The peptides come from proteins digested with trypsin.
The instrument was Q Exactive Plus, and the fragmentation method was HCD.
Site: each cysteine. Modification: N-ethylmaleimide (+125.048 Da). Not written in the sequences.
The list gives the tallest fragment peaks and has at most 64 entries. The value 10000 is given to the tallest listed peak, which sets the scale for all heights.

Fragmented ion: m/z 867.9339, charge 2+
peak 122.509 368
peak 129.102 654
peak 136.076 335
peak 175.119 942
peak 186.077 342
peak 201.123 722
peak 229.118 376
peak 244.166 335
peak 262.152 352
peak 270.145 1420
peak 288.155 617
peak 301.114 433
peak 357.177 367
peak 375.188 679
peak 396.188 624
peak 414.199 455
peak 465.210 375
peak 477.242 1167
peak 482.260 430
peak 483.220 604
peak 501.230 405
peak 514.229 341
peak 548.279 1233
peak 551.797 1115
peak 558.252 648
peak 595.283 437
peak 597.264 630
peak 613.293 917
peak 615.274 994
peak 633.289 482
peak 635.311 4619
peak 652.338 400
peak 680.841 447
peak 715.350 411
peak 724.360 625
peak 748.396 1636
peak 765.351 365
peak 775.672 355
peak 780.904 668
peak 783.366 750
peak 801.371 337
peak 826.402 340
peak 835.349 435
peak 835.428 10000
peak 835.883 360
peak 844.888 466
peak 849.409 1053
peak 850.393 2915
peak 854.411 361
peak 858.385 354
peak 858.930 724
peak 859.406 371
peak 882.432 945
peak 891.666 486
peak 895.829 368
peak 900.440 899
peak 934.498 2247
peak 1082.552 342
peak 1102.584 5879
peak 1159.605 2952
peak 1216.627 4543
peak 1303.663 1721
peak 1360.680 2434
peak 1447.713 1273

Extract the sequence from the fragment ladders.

The precursor ion at m/z 867.9339 carries charge 2+, so its neutral mass is 1733.853 Da.

y series, read from the C-terminus, beginning at water plus a proton (19.018):
y1 175.119: +156.101 = R
y2 262.152: +87.033 = S
y4 477.242: +215.090 = perhaps N + T, or Q + S (order unknown)
y5 548.279: +71.037 = A
y6 635.311: +87.032 = S
y7 748.396: +113.085 = L/I
y8 835.428: +87.032 = S
y9 934.498: +99.070 = V
y11 1102.584: +168.086 = perhaps A + P (order unknown)
y12 1159.605: +57.021 = G
y13 1216.627: +57.022 = G
y14 1303.663: +87.036 = S
y15 1360.680: +57.017 = G
y16 1447.713: +87.033 = S
From the last y ion up to MH+: 287.15 = perhaps M + R (order unknown)

b fragments, read from the N-terminus, starting with one proton (1.007):
b? 288.155: +287.148 = perhaps M + R (order unknown)
b? 375.188: +87.033 = S
b? 633.289: +258.101 = tentatively E + E
b? 801.371: +168.082 = perhaps A + P (order unknown)
b? 900.440: +99.069 = V

Combined: {287.148}SGSGG{168.082}VSLSA{215.090}SR. These steps give only the mass of each gap. Leu and Ile weigh the same, so both are written L.

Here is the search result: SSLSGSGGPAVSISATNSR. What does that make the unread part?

287.148 = SSL (calculated 287.148)
168.082 = PA (calculated 168.090)
215.090 = TN (calculated 215.091)
Whole peptide: calculated 1733.854 Da, measured 1733.853.

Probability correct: 99%
Ion assignments: 175.119 (y1+) | 201.123 (int. SL) | 262.152 (y2+) | 270.145 (b3-H2O+) | 288.155 (b3+) | 357.177 (b4-H2O+) | 375.188 (b4+) | 414.199 (b5-H2O+) | 477.242 (y4+) | 501.230 (b6-H2O+) | 548.279 (y5+) | 551.797 (y11++) | 558.252 (b7-H2O+) | 615.274 (b8-H2O+) | 633.289 (b8+) | 635.311 (y6+) | 652.338 (y14++) | 680.841 (y15++) | 715.350 (y16-H2O++) | 724.360 (y16++) | 748.396 (y7+) | 780.904 (y17++) | 783.366 (b10-H2O+) | 801.371 (b10+) | 835.428 (y8+) | 858.930 (prec-H2O++) | 882.432 (b11-H2O+) | 900.440 (b11+) | 934.498 (y9+) | 1082.552 (b13-H2O+) | 1102.584 (y11+) | 1159.605 (y12+) | 1216.627 (y13+) | 1303.663 (y14+) | 1360.680 (y15+) | 1447.713 (y16+)